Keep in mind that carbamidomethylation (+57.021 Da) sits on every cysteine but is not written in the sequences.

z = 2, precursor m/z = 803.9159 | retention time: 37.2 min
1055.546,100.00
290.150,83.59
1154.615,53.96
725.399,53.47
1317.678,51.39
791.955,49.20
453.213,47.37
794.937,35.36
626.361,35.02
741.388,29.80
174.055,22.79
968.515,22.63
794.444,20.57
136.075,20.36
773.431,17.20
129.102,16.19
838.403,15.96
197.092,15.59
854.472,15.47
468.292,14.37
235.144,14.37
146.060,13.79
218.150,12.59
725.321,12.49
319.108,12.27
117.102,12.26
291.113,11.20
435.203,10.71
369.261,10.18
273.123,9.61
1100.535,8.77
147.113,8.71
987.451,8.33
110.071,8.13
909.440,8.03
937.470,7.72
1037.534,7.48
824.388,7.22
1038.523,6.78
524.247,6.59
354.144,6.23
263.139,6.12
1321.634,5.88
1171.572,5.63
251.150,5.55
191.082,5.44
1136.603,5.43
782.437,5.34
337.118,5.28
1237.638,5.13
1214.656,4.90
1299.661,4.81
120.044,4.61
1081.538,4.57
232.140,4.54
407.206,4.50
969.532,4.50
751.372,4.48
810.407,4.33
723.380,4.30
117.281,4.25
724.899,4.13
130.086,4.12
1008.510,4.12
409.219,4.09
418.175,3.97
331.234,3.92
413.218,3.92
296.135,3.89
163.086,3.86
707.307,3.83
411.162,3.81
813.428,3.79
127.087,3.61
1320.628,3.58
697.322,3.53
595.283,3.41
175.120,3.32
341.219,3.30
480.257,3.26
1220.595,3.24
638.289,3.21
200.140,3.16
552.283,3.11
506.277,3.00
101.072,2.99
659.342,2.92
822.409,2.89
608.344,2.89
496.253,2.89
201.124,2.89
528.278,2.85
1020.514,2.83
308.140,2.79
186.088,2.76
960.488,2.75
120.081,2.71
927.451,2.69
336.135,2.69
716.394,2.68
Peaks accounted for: {"immonium H": 110.071, "y1-H2O": 129.102, "y1-NH3": 130.086, "immonium Y": 136.075, "y1": 147.113, "y2-H2O": 200.140, "y2-NH3": 201.124, "y2": 218.150, "int. YV-CO": 235.144, "int. HI": 251.150, "int. YV": 263.139, "b2": 290.150, "int. GTH": 296.135, "y3": 331.234, "int. W(kyn)Y": 354.144, "int. GTHI": 409.219, "int. DGTH": 411.162, "b3-H2O": 435.203, "b3": 453.213, "y4": 468.292, "y10++": 528.278, "b4": 552.283, "y6": 626.361, "y12++": 659.342, "y7-H2O": 723.380, "y7": 741.388, "y8": 854.472, "y9": 968.515, "y10-H2O": 1037.534, "y10-NH3": 1038.523, "y10": 1055.546, "y11-H2O": 1136.603, "y11": 1154.615, "y12-H2O": 1299.661, "y12": 1317.678}
Rank 1: VW(kyn)YVSNIDGTHIAK
Confidence in the match: 85%
Theoretical neutral mass: 1605.8151 Da
Precursor mass error: +1.3 ppm
Intensity explained: 54%
Bond coverage: 11 of 13
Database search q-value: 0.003
Source protein: Glucose-6-phosphate isomerase (GPI, P06744)
Protein positions: 181-194
Organism: Homo sapiens
Measured neutral mass: 1605.817 Da
Residues the ladder does not order: V1-W2, G9-T10

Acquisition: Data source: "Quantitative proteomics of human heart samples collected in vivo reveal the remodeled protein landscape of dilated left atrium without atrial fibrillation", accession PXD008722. Sampled organism(s): Homo sapiens. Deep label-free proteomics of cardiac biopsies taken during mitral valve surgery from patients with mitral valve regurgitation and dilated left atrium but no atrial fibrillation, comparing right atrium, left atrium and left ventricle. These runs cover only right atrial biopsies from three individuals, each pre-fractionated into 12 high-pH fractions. Protein digestion was performed with trypsin. Instrument used: Q Exactive. Fragmentation used: HCD.